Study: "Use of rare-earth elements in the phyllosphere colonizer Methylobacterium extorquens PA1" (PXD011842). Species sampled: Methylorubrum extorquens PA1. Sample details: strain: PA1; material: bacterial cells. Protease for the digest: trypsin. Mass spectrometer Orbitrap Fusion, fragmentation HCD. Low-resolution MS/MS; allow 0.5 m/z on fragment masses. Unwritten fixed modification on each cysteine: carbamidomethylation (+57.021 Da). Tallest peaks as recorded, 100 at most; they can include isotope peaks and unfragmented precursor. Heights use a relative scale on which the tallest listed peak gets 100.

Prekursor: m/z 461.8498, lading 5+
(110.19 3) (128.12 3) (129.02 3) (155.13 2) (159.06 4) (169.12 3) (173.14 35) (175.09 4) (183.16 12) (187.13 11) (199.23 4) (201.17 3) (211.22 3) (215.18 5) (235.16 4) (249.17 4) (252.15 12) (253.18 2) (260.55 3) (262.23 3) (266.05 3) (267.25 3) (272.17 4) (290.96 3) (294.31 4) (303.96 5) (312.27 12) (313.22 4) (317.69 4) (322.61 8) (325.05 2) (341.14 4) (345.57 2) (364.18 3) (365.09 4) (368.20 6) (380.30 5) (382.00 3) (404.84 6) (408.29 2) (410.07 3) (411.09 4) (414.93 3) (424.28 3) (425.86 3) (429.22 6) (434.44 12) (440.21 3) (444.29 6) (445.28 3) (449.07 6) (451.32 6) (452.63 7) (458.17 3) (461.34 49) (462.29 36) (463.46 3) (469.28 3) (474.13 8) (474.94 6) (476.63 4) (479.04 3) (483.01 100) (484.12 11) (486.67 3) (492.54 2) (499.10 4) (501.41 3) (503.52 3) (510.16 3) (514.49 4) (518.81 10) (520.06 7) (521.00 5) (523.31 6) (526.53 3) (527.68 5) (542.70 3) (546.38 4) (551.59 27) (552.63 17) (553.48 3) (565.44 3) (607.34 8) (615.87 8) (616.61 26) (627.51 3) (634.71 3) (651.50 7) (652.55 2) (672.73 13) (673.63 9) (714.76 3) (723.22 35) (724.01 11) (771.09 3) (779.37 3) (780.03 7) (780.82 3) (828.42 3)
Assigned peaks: 175.09: y1, 272.17: y2, 434.44: y7++, 483.01: y8++, 551.59: y9++, 672.73: y11++, 723.22: y12++, 201.17: b2, 183.16: b2-H2O, 173.14: a2
Best hit: SLNHQAPLTIEHPPVERNPR
Estimated probability: 0.99
Next best: n/a
Error: +1.7 ppm
Explained intensity: 32%
Bonds covered: 8 of 19
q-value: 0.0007
Residues the ladder does not order: S1-L2, N3-L8, I10-E11, P14-N18